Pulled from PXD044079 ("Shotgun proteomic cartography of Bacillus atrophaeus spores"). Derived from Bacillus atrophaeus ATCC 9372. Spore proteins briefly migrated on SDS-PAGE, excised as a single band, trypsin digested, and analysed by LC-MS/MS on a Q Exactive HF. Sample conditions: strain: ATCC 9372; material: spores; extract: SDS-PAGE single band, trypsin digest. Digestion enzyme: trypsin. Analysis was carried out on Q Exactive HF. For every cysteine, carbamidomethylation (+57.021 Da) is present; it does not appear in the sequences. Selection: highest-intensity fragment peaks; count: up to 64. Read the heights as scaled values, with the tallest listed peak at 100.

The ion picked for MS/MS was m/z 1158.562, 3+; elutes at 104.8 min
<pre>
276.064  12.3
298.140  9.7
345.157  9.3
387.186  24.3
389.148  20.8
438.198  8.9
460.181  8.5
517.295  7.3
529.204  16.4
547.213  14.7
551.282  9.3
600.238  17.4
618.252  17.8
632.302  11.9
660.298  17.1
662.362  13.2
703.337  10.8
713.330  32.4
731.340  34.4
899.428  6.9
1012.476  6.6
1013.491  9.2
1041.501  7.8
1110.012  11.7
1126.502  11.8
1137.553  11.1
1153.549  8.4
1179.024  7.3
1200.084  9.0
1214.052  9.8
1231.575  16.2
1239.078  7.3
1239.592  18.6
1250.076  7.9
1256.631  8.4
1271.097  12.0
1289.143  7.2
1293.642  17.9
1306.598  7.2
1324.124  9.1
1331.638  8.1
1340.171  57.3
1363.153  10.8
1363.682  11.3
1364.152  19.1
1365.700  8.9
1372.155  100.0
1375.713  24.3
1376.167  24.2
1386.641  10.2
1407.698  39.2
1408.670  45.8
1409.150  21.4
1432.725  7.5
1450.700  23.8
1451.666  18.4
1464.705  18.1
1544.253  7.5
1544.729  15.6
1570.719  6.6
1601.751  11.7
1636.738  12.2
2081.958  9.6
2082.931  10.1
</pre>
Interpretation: TGIDCLAPALGSVHGPYKGEPNLGFEEM[+15.9949]EAIGK
Estimated confidence: probable
Elemental formula: C152H237N39O50S2 | Explained intensity: 57% | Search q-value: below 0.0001 | Species: Bacillus atrophaeus
Fragment matches: 276.064 -> int DC, 345.157 -> int CLA, 387.186 -> b4, 389.148 -> int IDC, 460.181 -> int DCLA, 517.295 -> y5, 529.204 -> b5-H2O, 547.213 -> b5, 632.302 -> a6, 660.298 -> b6, 703.337 -> a7, 713.330 -> b7-H2O, 731.340 -> b7, 899.428 -> b9, 1012.476 -> b20 2+, 1041.501 -> y19 2+, 1110.012 -> y20 2+, 1126.502 -> y10, 1231.575 -> y23 2+, 1239.592 -> y11, 1340.171 -> y26-CH4SO 2+, 1363.153 -> y26-H2O 2+, 1363.682 -> y26-NH3 2+, 1372.155 -> y26 2+, 1407.698 -> y27 2+, 1450.700 -> y13, 1544.253 -> y29 2+, 1570.719 -> b30-NH3 2+, 1601.751 -> y30 2+, 1636.738 -> y15, 2081.958 -> y19